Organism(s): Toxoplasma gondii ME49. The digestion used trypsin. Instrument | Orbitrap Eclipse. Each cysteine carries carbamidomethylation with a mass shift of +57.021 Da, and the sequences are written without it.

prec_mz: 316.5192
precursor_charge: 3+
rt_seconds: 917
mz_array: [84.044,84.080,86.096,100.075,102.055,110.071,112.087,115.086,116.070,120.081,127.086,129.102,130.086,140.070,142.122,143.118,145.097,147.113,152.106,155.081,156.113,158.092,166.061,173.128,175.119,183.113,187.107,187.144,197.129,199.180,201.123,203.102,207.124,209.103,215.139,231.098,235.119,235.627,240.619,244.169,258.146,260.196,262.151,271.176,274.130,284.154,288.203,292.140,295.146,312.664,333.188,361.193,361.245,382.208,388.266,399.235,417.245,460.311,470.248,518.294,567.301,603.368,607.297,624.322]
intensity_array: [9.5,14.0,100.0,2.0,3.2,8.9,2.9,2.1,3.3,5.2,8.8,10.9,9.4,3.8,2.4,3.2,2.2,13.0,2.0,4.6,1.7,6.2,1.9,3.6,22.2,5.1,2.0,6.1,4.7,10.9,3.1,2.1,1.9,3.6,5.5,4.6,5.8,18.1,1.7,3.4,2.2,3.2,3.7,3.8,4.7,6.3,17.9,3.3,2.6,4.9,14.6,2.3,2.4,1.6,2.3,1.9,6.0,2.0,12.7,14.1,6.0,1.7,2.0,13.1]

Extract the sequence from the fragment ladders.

For precursor m/z 316.5192 and charge 3+: neutral mass 946.536 Da.

y fragments, read from the C-terminus, starting with one water and one proton (19.018):
y1 175.119: +156.101 = R
y2 262.151: +87.032 = S
y3 333.188: +71.037 = A
y4 470.248: +137.060 = H
y5 567.301: +97.053 = P
y6 624.322: +57.021 = G
What remains between the final y ion and the whole peptide (MH+)? 323.22 = a gap, not read here

These singly charged ions give only part of the sequence: (323.22 Da)GPHASR.

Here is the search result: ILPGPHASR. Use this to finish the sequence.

323.22: ILP, 323.221 by calculation
Peptide mass: 946.535 Da (calculated).

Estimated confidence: 0.99
Annotation: 86.096 Imm-L/I, 175.119 y1, 235.627 y4++, 333.188 y3, 624.322 y6, 470.248 y4, 199.180 a2, 110.071 Imm-H, 127.086 PG-CO internal, 284.154 y5++, 158.092 y1-NH3, 567.301 y5, 235.119 PH internal, 312.664 y6++, 155.081 PG internal, 262.151 y2, 209.103 HA internal, 292.140 GPH internal, 112.087 Imm-R-NH3, 361.193 y7++, 607.297 y6-NH3, 207.124 PH-CO internal